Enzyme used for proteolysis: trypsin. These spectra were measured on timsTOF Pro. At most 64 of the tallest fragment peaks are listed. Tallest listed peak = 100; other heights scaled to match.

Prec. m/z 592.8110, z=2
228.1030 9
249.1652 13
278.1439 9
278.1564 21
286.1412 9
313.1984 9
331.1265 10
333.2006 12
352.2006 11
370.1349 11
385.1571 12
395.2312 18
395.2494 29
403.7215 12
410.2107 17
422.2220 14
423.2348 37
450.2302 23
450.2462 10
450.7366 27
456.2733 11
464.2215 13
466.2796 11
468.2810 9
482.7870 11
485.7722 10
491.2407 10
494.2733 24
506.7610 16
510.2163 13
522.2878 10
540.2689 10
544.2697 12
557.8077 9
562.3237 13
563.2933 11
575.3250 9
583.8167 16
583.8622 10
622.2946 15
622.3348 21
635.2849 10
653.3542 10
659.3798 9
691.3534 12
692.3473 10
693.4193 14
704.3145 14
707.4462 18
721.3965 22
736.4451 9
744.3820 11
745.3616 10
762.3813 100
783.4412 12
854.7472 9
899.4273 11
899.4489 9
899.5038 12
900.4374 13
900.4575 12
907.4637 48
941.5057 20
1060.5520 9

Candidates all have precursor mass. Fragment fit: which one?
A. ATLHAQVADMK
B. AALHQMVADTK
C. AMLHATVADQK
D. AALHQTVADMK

A (ATLHAQVADMK). Count the b and y ions that match: 13 for A, 0 for B, 0 for C and 6 for D.

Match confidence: 99%
Assigned peaks: y7 = 762.3813; b9 = 907.4637; b4 = 423.2348; b5 = 494.2733; y8^2+ = 450.2302; b7 = 721.3965; y2 = 278.1564; b6 = 622.3348; precursor-H2O^2+ = 583.8167; y9^2+ = 506.7610; y4 = 464.2215; y6 = 691.3534; a5 = 466.2796; y7-H2O = 744.3820; y5 = 563.2933; b7-H2O^2+ = 352.2006; int(LHAQ) = 450.2462; y7-NH3 = 745.3616; y8 = 899.4489; int(VAD) = 286.1412